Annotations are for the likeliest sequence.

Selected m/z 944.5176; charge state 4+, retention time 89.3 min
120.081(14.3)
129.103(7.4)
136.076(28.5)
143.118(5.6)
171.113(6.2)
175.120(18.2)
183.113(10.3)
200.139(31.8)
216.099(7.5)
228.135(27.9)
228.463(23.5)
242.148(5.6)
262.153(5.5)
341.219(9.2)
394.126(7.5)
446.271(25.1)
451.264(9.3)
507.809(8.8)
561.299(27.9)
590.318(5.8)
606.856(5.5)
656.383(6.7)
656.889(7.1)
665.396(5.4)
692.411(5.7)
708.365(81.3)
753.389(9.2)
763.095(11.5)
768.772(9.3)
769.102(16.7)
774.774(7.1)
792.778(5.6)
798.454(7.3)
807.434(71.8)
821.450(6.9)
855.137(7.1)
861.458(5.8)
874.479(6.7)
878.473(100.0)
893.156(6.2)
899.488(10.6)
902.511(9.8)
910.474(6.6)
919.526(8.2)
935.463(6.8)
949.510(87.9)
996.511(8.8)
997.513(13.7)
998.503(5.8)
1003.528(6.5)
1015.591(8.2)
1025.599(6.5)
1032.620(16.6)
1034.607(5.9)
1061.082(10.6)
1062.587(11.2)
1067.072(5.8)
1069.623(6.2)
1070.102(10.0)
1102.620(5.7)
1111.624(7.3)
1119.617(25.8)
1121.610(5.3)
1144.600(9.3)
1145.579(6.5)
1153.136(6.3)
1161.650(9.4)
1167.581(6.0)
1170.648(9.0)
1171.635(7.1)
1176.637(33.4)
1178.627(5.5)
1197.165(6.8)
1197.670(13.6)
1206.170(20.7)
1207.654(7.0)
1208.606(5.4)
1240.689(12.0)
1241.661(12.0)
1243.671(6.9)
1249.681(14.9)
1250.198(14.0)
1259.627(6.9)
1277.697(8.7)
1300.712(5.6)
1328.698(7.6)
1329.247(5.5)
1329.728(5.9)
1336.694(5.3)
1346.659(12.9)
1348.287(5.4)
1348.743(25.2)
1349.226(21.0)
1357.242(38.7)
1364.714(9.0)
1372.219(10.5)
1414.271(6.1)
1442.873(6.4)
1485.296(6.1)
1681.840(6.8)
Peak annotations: y(1) 175.120 | y(4) 446.271 | y(5) 561.299 | y(6) 708.365 | y(7) 807.434 | y(8) 878.473 | y(9) 949.510 | y(10) 1062.587 | y(11) 1119.617 | y(12) 1176.637 | y(13) 1277.697 | y(14) 1364.714 | y(28)++ 1372.219 | b(2) 228.135 | b(3) 341.219 | b(8) 919.526 | b(9) 1032.620 | b(12)++ 665.396 | b(13) 1442.873 | b(22)++ 1170.648 | b(23)++ 1206.170 | b(24)++ 1249.681 | b(27)++ 1357.242 | y(8)-NH3 861.458 | y(20)-NH3++ 910.474 | b(8)-NH3 902.511 | b(8)-H2O++ 451.264 | b(9)-NH3 1015.591 | b(9)-H2O++ 507.809 | b(11)-H2O++ 606.856 | b(12)-H2O++ 656.383 | b(12)-NH3++ 656.889 | b(20)-NH3++ 1061.082 | b(21)-NH3++ 1111.624 | b(22)-H2O++ 1161.650 | b(23)-H2O++ 1197.165 | b(23)-NH3++ 1197.670 | b(24)-H2O++ 1240.689 | a(2) 200.139 | GL-CO internal 143.118 | GL internal 171.113 | SQ internal 216.099 | QL internal 242.148 | Imm-F 120.081
Peptide call: QVLLSQLHLPTVLPDRQAGATTASTGGLAAVFDTVAR
Est. probability: 99%
Modifications: none; Formula: C166H276N48O52; Calculated monoisotopic mass: 3774.0428 Da; Precursor mass error: -0.4 ppm; Backbone bonds with an ion: 19 of 36; Protein match: Phosphatidylinositol N-acetylglucosaminyltransferase subunit Q (PIGQ, Q9BRB3); Position in protein: 135-171; Organism: Homo sapiens; Residues the ladder does not order: Q1-V2, L4-H8, P10-V12, P14-T22, T34-A36

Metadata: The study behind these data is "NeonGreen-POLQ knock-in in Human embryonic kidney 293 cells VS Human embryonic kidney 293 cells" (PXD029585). The sample material stems from Homo sapiens. Experimental condition: strain: HEK-293T; material: nuclear extract; extract: mNeonGreen-Trap immunoprecipitation. The enzyme used for digestion was trypsin. Mass spectrometer: Orbitrap Exploris 480. Fragmentation method: HCD.